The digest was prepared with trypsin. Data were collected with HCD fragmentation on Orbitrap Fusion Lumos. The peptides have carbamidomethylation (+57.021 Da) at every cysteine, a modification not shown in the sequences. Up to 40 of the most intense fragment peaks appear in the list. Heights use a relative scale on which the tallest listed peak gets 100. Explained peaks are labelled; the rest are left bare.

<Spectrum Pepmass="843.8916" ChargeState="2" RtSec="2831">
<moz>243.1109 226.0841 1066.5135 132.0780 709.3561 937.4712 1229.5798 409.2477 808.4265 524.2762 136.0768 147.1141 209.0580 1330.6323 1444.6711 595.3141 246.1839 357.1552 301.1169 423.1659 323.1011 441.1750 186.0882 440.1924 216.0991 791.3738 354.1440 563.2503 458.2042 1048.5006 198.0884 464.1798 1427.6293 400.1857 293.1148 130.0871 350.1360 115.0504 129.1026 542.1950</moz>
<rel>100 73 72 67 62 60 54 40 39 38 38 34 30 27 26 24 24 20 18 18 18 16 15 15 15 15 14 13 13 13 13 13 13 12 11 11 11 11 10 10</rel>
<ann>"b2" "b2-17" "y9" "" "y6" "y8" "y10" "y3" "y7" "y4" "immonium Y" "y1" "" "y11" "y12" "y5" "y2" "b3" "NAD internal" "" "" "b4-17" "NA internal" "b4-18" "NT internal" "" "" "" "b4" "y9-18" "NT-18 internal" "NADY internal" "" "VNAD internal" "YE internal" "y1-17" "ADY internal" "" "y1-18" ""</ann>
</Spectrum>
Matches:
1. NQNTYEEVNADYVK, 99%
PTMs: none | Elemental formula: C72H107N19O28 | Calculated mass: 1685.7533 Da | Mass error: +9.1 ppm | Intensity explained: 82% | Backbone bonds with an ion: 12 of 13 | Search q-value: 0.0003 | Order taken from the database: N1-Q2